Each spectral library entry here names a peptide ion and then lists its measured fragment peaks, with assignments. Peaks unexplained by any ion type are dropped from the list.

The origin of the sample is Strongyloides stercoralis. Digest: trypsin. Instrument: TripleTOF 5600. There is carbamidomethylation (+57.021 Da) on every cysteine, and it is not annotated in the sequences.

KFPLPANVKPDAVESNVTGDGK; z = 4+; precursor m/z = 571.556
102.055 ; intensité 12 <immonium E>
120.080 ; intensité 15 <immonium F>
129.101 ; intensité 26 <y1-H2O>
147.110 ; intensité 9 <y1>
204.135 ; intensité 17 <y2>
284.124 ; intensité 13 <int. PDA>
315.165 ; intensité 17 <int. NVT>
319.165 ; intensité 14 <y3>
376.178 ; intensité 11 <y4>
382.206 ; intensité 10 <int. PANV>
477.226 ; intensité 100 <y5>
486.309 ; intensité 31 <b4>
576.296 ; intensité 39 <y6>
689.385 ; intensité 14 <b13++>
690.330 ; intensité 15 <y7>
768.444 ; intensité 9 <b7>
777.385 ; intensité 22 <y8>
854.448 ; intensité 14 <b16++>
867.512 ; intensité 17 <b8>
888.406 ; intensité 11 <y9-H2O>
906.427 ; intensité 14 <y9>
995.610 ; intensité 10 <b9>
1278.701 ; intensité 17 <b12>
1506.813 ; intensité 17 <b14>
Confidence: 99%

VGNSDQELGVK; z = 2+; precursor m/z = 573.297
129.103 ; intensité 15 <a2>
130.088 ; intensité 14 <y1-NH3>
147.111 ; intensité 23 <y1>
243.141 ; intensité 7 <a3>
246.181 ; intensité 12 <y2>
271.138 ; intensité 21 <b3>
303.204 ; intensité 47 <y3>
358.169 ; intensité 11 <b4>
374.130 ; intensité 7 <int. GNSD>
416.280 ; intensité 20 <y4>
473.195 ; intensité 9 <b5>
495.244 ; intensité 10 <y9++>
514.762 ; intensité 10 <y10-H2O++>
656.359 ; intensité 9 <y6-NH3>
673.389 ; intensité 54 <y6>
730.307 ; intensité 6 <b7>
770.413 ; intensité 6 <y7-H2O>
788.415 ; intensité 16 <y7>
826.351 ; intensité 7 <b8-NH3>
843.381 ; intensité 6 <b8>
857.448 ; intensité 10 <y8-H2O>
875.449 ; intensité 68 <y8>
883.380 ; intensité 7 <b9-NH3>
971.481 ; intensité 19 <y9-H2O>
972.455 ; intensité 14 <y9-NH3>
989.489 ; intensité 29 <y9>
999.463 ; intensité 13 <b10>
1028.495 ; intensité 15 <y10-H2O>
1029.472 ; intensité 15 <y10-NH3>
1046.506 ; intensité 100 <y10>
Confidence: 99%

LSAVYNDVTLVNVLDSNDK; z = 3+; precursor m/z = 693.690
136.076 ; intensité 21 <immonium Y>
183.111 ; intensité 8 <b2-H2O>
201.127 ; intensité 8 <b2>
214.119 ; intensité 12 <int. VN>
254.146 ; intensité 13 <b3-H2O>
272.158 ; intensité 9 <b3>
327.205 ; intensité 13 <int. LVN>
343.234 ; intensité 18 <a4>
371.222 ; intensité 12 <b4>
463.212 ; intensité 32 <y4>
492.211 ; intensité 8 <int. VYND>
578.244 ; intensité 39 <y5>
631.301 ; intensité 10 <b6-NH3>
691.316 ; intensité 73 <y6>
745.337 ; intensité 10 <b7-H2O>
763.361 ; intensité 38 <b7>
790.396 ; intensité 25 <y7>
844.408 ; intensité 8 <b8-H2O>
904.437 ; intensité 100 <y8>
945.475 ; intensité 50 <b9-H2O>
946.451 ; intensité 12 <b9-NH3>
963.475 ; intensité 13 <b9>
986.460 ; intensité 10 <y9-NH3>
1003.518 ; intensité 45 <y9>
1058.558 ; intensité 20 <b10-H2O>
1076.554 ; intensité 19 <b10>
1200.609 ; intensité 9 <y11-NH3>
1217.619 ; intensité 15 <y11>
1289.675 ; intensité 15 <b12>
1388.754 ; intensité 12 <b13>
Confidence: 99%

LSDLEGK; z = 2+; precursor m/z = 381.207
147.113 ; intensité 13 <y1>
201.124 ; intensité 16 <b2>
204.135 ; intensité 16 <y2>
316.153 ; intensité 8 <b3>
333.179 ; intensité 8 <y3>
446.264 ; intensité 13 <y4>
561.284 ; intensité 34 <y5>
630.320 ; intensité 11 <y6-H2O>
648.322 ; intensité 100 <y6>
Confidence: 99%